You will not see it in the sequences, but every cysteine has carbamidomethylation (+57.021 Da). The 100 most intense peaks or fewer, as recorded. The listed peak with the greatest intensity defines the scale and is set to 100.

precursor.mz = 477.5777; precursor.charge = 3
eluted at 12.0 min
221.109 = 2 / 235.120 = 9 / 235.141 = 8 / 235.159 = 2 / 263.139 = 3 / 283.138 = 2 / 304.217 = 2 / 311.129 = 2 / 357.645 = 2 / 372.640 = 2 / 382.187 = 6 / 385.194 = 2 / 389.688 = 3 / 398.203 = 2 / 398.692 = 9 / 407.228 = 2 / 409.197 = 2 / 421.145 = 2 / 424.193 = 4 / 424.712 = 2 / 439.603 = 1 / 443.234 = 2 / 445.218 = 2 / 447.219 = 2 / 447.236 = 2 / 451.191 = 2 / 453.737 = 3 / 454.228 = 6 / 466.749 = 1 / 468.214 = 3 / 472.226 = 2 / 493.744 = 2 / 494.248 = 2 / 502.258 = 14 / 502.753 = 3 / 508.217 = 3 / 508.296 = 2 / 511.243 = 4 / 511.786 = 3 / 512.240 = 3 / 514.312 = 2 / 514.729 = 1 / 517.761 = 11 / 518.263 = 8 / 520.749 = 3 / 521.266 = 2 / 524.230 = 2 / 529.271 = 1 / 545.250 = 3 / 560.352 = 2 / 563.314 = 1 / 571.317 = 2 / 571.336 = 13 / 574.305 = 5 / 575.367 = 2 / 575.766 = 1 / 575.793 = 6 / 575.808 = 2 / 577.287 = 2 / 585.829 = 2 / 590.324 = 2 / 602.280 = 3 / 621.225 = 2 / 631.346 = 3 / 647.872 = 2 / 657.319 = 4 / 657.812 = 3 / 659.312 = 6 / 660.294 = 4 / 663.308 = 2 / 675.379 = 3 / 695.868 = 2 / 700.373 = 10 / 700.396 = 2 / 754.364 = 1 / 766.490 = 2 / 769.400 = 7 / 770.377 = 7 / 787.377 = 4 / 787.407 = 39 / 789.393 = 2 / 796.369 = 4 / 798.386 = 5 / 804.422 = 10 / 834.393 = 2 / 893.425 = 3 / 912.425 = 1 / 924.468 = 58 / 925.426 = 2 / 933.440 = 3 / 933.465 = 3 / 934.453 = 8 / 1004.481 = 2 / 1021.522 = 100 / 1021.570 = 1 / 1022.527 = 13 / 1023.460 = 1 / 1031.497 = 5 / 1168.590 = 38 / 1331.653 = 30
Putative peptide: VYFPHSEGPNRK (secure, 99%)
Modifications: none
Precursor mass error: +0.7 ppm
Intensity explained: 64%
Backbone bonds with an ion: 8 of 11
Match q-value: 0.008
Order not shown by the fragments: P9-K12
Assignments: y9 1021.52 | y8 924.47 | y7 787.41 | y10 1168.59 | y11 1331.65 | y9-H2O++ 502.26 | y5 571.34 | y9 iso1 1022.53 | y6 700.37 | PH internal 235.12 | y7-NH3 770.38 | y7-H2O 769.40 | y8-NH3++ 454.23 | FPH internal 382.19 | y10-H2O++ 575.79 | y11-H2O++ 657.32 | y11-NH3++ 657.81 | b2 263.14 | YFPH internal 545.25 | y9-NH3++ 502.75 | y8-H2O++ 453.74 | PHSEG internal 508.22 | y4 514.31

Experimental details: Species: Adineta vaga. Protease used: trypsin. Source instrument: timsTOF Pro.